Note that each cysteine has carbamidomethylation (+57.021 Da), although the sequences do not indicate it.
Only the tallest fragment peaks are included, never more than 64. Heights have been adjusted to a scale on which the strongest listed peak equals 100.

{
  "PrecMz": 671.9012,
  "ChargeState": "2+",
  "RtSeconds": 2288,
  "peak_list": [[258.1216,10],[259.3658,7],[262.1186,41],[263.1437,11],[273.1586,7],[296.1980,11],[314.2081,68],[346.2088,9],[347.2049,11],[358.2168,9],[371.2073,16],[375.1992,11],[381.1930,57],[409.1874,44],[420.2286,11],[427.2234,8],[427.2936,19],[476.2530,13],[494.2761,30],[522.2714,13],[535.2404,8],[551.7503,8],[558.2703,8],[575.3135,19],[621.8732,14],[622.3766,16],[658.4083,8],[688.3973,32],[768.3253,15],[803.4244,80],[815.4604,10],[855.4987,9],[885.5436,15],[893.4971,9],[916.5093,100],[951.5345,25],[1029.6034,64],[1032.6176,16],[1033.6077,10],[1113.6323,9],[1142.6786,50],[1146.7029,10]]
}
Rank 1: TVLLIDLVETAR (confident, 99%)
PTMs: none | Monoisotopic mass: 1341.7868 Da | Error: +0.8 ppm | Explained intensity: 50% | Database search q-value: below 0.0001 | Precursor neutral mass: 1341.788 Da | Stretches of unproven order: T1-V2, T10-R12
Peak annotations: b3-H2O 296.1980, b3 314.2081, y3 347.2049, b4 427.2936, y4 476.2530, y5 575.3135, y6 688.3973, y7 803.4244, y8 916.5093, y9 1029.6034, y10 1142.6786

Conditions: The specimen is from Myxococcus xanthus DK 1622. Conditions of this sample: strain: DK1622 background; material: cells. The sample was digested using trypsin. MS/MS on Orbitrap Exploris 480, fragmentation by HCD.